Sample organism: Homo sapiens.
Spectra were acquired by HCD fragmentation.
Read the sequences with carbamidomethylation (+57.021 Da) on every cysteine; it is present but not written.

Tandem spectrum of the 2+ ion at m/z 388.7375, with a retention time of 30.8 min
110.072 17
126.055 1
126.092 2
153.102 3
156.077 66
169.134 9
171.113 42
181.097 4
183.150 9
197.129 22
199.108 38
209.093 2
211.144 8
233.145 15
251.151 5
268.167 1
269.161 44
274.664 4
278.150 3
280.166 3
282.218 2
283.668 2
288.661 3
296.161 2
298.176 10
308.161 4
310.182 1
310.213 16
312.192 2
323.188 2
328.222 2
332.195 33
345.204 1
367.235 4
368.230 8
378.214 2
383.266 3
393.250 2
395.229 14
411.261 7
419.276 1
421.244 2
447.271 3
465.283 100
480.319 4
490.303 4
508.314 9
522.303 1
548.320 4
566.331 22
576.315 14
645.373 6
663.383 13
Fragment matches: y1+ +H 156.077, y2+ +I 269.161, y3+ +V 368.230, y4+ +P 465.283, y4++ 233.145, y5+ +T 566.331, y5++ 283.668, y6+ +P 663.383, y6++ 332.195, b2+ +IP 211.144, b3+ +T 312.192, b5+ +PV 508.314, y2-H2O+ 251.151, y4-H2O+ 447.271, y5-H2O+ 548.320, y5-H2O++ 274.664, y6-H2O+ 645.373, y6-H2O++ 323.188, b5-H2O+ 490.303, a2+ 183.150, a5+ 480.319, internal PV-CO 169.134, internal PT-CO 171.113, internal PT-H2O 181.097, internal PV 197.129, internal PT 199.108, internal PTP-H2O 278.150, internal TPV-H2O 280.166, internal PTP 296.161, internal TPV 298.176, internal PVI 310.213, internal PTPV 395.229, internal TPVI 411.261, imm. H 110.072
First choice: IPTPVIH (confident, 99%)
Chemical formula: C37H61N9O9; Monoisotopic mass: 775.4592 Da; Precursor mass error: +1.6 ppm; Bond coverage: 6 of 6; Organism: Homo sapiens